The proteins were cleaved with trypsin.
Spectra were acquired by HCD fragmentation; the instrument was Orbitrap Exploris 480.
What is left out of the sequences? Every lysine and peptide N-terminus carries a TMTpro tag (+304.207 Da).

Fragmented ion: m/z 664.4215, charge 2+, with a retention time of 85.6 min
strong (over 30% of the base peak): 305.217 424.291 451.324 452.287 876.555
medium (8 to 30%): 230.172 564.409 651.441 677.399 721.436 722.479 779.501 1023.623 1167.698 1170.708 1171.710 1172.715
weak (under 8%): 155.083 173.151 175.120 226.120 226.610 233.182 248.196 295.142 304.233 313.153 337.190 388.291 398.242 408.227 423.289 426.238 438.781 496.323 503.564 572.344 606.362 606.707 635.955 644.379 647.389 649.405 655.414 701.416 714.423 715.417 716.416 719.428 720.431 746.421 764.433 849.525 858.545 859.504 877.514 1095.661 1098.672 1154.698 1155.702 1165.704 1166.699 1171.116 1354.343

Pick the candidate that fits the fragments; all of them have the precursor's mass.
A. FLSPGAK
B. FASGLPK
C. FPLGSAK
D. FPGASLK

The answer is D. The matched b and y ions number 5 for A, 5 for B, 7 for C and 12 for D.

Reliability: 99%
Labelled peaks: 155.083: int(PG), 226.120: int(PGA), 305.217: cleaved tag, 313.153: int(PGAS), 424.291: a1, 426.238: int(PGASL), 438.781: y6++, 451.324: y1, 452.287: b1, 564.409: y2, 606.362: b3, 649.405: a4, 651.441: y3, 655.414: precursor-H2O++, 677.399: b4, 722.479: y4, 746.421: b5-H2O, 764.433: b5, 779.501: y5, 849.525: a6, 858.545: y6-H2O, 859.504: b6-H2O, 876.555: y6, 877.514: b6